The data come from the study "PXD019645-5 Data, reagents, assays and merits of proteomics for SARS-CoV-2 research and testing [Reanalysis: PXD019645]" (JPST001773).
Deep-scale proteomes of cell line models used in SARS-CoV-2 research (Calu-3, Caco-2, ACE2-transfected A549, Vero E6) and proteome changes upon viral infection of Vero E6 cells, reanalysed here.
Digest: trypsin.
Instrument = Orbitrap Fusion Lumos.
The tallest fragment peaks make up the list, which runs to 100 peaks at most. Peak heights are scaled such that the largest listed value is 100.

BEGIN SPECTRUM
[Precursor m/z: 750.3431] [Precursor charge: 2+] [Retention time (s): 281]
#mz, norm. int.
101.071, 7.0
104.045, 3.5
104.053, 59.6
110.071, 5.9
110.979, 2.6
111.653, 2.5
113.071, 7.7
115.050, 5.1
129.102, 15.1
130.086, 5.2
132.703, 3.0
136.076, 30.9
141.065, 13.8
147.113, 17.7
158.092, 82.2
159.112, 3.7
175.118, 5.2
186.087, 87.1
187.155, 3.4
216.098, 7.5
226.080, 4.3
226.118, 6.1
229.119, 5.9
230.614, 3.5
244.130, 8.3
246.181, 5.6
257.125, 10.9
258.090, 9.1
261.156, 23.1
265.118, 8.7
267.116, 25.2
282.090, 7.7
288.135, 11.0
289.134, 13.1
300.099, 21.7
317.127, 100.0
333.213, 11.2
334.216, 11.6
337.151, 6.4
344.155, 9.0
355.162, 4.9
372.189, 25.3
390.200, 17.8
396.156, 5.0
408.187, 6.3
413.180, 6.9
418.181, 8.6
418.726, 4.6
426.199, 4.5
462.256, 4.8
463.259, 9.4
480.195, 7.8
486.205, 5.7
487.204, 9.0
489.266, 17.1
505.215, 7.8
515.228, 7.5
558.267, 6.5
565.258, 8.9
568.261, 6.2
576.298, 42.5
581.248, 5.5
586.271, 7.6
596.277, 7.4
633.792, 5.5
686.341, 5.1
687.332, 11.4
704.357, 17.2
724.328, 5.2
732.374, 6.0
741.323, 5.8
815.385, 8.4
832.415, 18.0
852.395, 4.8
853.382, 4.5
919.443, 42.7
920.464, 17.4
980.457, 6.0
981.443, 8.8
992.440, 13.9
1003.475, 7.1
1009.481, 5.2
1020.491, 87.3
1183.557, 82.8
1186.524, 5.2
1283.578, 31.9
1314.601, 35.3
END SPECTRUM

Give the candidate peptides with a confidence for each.
NAMYTSQQSVENK (99%)

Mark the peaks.
* 101.071 = imm. Q
* 104.053 = imm. M
* 129.102 = y1-H2O
* 130.086 = y1-NH3
* 136.076 = imm. Y
* 147.113 = y1
* 158.092 = a2
* 186.087 = b2
* 216.098 = int. SQ
* 229.119 = int. VE
* 244.130 = y2-NH3
* 257.125 = int. QQ
* 261.156 = y2
* 265.118 = int. YT
* 289.134 = a3
* 300.099 = b3-NH3
* 317.127 = b3
* 344.155 = int. SQQ
* 372.189 = y3-H2O
* 390.200 = y3
* 396.156 = int. MYT
* 480.195 = b4
* 489.266 = y4
* 576.298 = y5
* 686.341 = y6-H2O
* 687.332 = y6-NH3
* 704.357 = y6
* 815.385 = y7-NH3
* 832.415 = y7
* 919.443 = y8
* 1003.475 = y9-NH3
* 1020.491 = y9
* 1183.557 = y10
* 1314.601 = y11